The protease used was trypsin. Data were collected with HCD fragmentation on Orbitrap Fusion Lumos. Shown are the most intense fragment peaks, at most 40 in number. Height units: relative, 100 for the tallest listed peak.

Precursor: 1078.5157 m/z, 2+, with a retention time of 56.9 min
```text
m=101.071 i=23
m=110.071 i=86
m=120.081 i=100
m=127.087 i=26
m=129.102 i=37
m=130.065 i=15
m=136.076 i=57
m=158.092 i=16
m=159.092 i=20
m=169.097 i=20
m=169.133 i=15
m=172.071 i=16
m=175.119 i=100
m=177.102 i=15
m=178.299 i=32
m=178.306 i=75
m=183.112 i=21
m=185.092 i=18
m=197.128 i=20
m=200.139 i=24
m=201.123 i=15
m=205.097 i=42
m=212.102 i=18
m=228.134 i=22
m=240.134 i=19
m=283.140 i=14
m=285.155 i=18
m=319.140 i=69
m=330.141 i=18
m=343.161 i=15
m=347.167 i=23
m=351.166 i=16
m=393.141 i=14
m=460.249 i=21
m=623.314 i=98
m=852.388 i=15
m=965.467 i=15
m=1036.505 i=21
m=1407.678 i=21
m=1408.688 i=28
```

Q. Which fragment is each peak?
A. 175.119 [y1]; 120.081 [imm(F)]; 623.314 [y5]; 319.140 [b3]; 136.076 [imm(Y)]; 205.097 [b2]; 1408.688 [y13 13C]; 200.139 [internal-NL-CO]; 347.167 [y3]; 101.071 [imm(Q)]; 228.134 [internal-NL]; 460.249 [y4]; 1036.505 [y9]; 1407.678 [y13]; 285.155 [internal-GNL]; 330.141 [y3-NH3]; 172.071 [internal-GN]; 158.092 [y1-NH3]; 852.388 [y7]; 343.161 [internal-LND]; 177.102 [a2]; 965.467 [y8]; 393.141 [internal-NDY]

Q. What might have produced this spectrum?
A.
1. FGNLTTDSGVQALNDYLGDR (confident)

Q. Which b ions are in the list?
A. b2 and b3.

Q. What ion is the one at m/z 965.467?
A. m/z 965.467 is assigned as y8, that is, the last 8 residues (LNDYLGDR), charge 1+.